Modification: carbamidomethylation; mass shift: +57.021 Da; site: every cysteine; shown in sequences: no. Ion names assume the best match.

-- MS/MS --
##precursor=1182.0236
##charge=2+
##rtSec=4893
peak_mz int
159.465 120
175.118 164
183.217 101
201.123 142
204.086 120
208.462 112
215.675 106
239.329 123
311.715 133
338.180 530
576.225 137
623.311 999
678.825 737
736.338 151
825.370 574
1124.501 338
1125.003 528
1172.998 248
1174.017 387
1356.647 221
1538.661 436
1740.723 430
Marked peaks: 175.12 (y1 +R); 338.18 (y2 +Y); 623.31 (y5 +VGE); 825.37 (y7 +SD); 1356.65 (y11); 678.83 (y11++); 736.34 (y12++ +D); 1124.50 (y18++); 1538.66 (b12); 1740.72 (b14 +SD); 201.12 (a2); 1173.00 (prec-H2O++); 1125.00 (y18++ 13C)
Call: DIYNQEEDLRFDSDVGEYR
Posterior probability: 0.90
Mods: none
Formula: C101H147N27O39
Theoretical neutral mass: 2362.0349 Da
Precursor mass error: -1.0 ppm
Share of listed intensity explained: 80%
Protein: HLA class II histocompatibility antigen, DR beta 5 chain (HLA-DRB5, Q30154)
Taxon: Homo sapiens
Observed mass: 2362.033 Da
Residues whose order the peaks leave open: I2-E7, L9-D12, S13-D14, V15-E17

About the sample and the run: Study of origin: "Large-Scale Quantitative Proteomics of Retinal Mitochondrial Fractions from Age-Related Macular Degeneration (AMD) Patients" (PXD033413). Sample organism: Homo sapiens. Experimental condition: material: retinal pigment epithelium, organelle-enriched fraction; clinical group: early AMD (Minnesota Grading System stage 2). Digest: trypsin. Instrument of acquisition: Orbitrap Fusion Lumos.